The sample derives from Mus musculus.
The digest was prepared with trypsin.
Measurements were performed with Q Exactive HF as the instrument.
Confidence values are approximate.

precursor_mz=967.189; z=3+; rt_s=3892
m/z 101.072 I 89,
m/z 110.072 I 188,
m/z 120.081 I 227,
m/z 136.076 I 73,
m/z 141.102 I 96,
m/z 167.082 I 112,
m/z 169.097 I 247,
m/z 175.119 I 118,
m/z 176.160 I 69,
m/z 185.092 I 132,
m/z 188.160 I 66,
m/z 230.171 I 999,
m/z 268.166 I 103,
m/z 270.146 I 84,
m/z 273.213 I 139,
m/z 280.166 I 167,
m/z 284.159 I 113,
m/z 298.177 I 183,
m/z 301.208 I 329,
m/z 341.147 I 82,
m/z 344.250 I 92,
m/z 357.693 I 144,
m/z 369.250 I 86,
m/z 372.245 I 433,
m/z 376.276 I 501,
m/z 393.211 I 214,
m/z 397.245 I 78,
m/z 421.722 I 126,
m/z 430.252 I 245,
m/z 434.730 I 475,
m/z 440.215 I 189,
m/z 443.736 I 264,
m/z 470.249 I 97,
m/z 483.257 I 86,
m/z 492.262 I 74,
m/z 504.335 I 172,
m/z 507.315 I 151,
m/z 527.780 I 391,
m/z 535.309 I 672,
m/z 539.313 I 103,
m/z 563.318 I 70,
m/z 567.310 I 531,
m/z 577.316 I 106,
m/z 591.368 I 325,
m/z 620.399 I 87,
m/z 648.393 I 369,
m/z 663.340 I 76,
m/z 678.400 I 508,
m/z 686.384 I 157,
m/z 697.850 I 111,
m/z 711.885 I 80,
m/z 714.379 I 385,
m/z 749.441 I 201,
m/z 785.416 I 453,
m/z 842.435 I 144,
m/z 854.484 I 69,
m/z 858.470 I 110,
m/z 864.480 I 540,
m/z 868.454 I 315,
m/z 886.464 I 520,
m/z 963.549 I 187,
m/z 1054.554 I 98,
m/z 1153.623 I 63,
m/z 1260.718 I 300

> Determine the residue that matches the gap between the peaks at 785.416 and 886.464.
The spacing comes out at 101.048. That corresponds to threonine (T), residue mass 101.048.

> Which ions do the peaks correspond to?
- y1, 376.276
- y2, 504.335
- y3, 591.368
- y4, 678.400
- y5, 864.480
- y6, 963.549
- y9, 1260.718
- b1, 301.208
- b2, 430.252
- b3, 567.310
- b3++, 284.159
- b4, 714.379
- b4++, 357.693
- b5, 785.416
- b5++, 393.211
- b6, 886.464
- b6++, 443.736
- b7++, 492.262
- b8, 1054.554
- b8++, 527.780
- b9, 1153.623
- b9++, 577.316
- b11++, 663.340
- y10-NH3++, 686.384
- b6-H2O, 868.454
- b6-H2O++, 434.730
- b7-H2O++, 483.257
- b12-H2O++, 697.850
- a1, 273.213
- a3, 539.313
- a6, 858.470
- int. PA-CO, 141.102
- int. PS-H2O, 167.082
- int. PA, 169.097
- int. PS, 185.092
- int. PAV, 268.166
- int. ATP, 270.146
- int. PSL-H2O, 280.166
- int. PSL, 298.177
- int. PSLV, 397.245
- int. PAVGD, 440.215
- immonium Q, 101.072
- immonium H, 110.072
- immonium F, 120.081
- whole tag, 230.171

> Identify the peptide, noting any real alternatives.
(+229.16)-AEHFATPAVGDSVQPSLVWSSQK(+229.16) (confidence 0.99)

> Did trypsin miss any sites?
No site was missed.

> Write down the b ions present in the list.
b1, b2, b3, b4, b5, b6, b7, b8, b9 and b11.

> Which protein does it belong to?
RAB11-binding protein RELCH (Relch, Q148V7), residues 392 to 414.